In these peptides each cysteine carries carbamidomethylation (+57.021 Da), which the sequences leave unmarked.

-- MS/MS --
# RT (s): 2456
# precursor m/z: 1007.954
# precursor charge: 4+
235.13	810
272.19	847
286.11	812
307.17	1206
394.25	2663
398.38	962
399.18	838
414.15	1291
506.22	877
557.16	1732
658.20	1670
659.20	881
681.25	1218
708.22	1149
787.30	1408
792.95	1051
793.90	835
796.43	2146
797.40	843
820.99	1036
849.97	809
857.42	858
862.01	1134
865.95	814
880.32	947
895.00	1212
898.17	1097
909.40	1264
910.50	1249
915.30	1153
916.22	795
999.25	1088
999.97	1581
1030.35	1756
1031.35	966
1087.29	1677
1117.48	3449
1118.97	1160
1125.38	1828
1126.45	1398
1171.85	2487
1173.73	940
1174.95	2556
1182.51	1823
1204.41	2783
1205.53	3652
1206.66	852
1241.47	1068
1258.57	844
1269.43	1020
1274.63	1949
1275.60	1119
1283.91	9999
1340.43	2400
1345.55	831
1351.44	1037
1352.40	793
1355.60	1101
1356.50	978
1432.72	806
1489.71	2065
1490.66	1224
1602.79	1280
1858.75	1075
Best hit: IRQPSVDLTDDDQTSSVPHSAISDIM[Oxidation]SSDQETYSCK
ID confidence: confident, 99%
Molecular formula: C164H262N46O68S2; From protein: Centrosomal protein of 170 kDa (CEP170, Q5SW79); Location: 1015-1050; Order taken from the database: I1-V6, Q13-T14, V17-A21, S23-I25, Y33-S34, C35-K36
Annotation: y2 307.17, y4 557.16, y5 658.20, y6 787.30, y7 915.30, y8 1030.35, y9 1117.48, y10 1204.41, y11 1351.44, b6 681.25, b7 796.43, b8 909.40, b9^2 506.22, b12 1355.60, b14^2 792.95, b16^2 880.32, b21^2 1125.38, b22^2 1182.51, y3 or y6^2 394.25, y33-H2O^3 or y33-NH3^3 1205.53, y5 13C 659.20, b7 13C 797.40, y7 13C 916.22, y8 13C 1031.35, y11 13C 1352.40, b12 13C 1356.50

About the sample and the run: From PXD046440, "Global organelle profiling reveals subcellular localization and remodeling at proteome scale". Species in the dataset: Homo sapiens and Human coronavirus OC43. The enzyme used for digestion was trypsin. Mass spectrometer: Orbitrap Fusion Lumos. Fragmentation method: HCD. Low-resolution MS/MS; allow 0.5 m/z on fragment masses.